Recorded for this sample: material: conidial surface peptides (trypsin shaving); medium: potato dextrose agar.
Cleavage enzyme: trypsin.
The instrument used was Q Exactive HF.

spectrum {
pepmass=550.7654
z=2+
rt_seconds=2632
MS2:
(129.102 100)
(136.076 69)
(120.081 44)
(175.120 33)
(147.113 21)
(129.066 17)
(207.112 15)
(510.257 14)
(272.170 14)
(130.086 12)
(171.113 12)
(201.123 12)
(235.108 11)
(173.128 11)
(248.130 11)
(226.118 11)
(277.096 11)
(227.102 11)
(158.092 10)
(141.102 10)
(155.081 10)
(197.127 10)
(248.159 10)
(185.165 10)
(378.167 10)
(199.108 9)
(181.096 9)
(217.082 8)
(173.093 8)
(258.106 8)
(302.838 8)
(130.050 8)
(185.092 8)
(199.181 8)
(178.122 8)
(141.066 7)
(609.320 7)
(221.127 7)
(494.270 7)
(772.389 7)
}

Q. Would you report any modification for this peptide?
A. No, none to report.

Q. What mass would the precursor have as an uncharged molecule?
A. 1099.516 Da, found by subtracting 1.00728 from the m/z and multiplying the difference by 2.

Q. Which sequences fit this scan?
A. GAEAYVDFTK (prob. 99%)

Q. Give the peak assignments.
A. 147.113 y(1) | 248.159 y(2) | 510.257 y(4) | 609.320 y(5) | 772.389 y(6) | 129.066 b(2) | 258.106 b(3) | 129.102 y(1)-H2O | 130.086 y(1)-NH3 | 378.167 int. YVD | 120.081 imm(F) | 136.076 imm(Y)

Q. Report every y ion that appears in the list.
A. y1, y2, y4, y5 and y6.

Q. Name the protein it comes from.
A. alcohol dehydrogenase (Aud_009648, A0A8E0R290, Aspergillus udagawae), residues 218 to 227; it is shared, with other genes numbering 4.

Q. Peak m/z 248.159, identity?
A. m/z 248.159, ion y(2), the last 2 residues (TK), charge 1+.